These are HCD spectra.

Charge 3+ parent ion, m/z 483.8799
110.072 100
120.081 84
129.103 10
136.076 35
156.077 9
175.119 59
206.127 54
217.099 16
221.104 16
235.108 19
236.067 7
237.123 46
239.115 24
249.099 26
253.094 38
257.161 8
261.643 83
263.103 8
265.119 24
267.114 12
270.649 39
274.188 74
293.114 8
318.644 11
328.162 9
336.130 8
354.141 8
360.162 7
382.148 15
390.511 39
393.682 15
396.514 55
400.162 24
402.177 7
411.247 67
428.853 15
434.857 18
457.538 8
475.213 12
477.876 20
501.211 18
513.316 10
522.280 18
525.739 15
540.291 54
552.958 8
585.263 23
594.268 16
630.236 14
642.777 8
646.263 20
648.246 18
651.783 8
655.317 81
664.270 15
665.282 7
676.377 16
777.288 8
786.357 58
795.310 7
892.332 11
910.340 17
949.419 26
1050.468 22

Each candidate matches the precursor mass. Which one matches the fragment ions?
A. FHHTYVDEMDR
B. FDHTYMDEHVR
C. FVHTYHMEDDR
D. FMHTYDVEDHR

Candidate B.

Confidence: almost certain, 99%
Peaks accounted for: immonium H (110.072), immonium F (120.081), immonium Y (136.076), y1 (175.119), y3++ (206.127), HT-H2O internal (221.104), a2 (235.108), TY-CO internal (237.123), HT internal (239.115), DH internal (253.094), y2-NH3 (257.161), y4-H2O++ (261.643), b2 (263.103), TY internal (265.119), y4++ (270.649), y2 (274.188), y5++ (328.162), DHT-H2O internal (336.130), DHT internal (354.141), b3-H2O (382.148), y6++ (393.682), y9+++ (396.514), b3 (400.162), HTY internal (402.177), y3 (411.247), y10+++ (434.857), y7++ (475.213), precursor-H2O+++ (477.876), b4 (501.211), y4-H2O (522.280), y8++ (525.739), y4 (540.291), y9-H2O++ (585.263), y9++ (594.268), y10-H2O++ (642.777), b5-H2O (646.263), y10++ (651.783), y5 (655.317), b5 (664.270), y6 (786.357), b6 (795.310), b7-H2O (892.332), b7 (910.340), y7 (949.419), y8 (1050.468)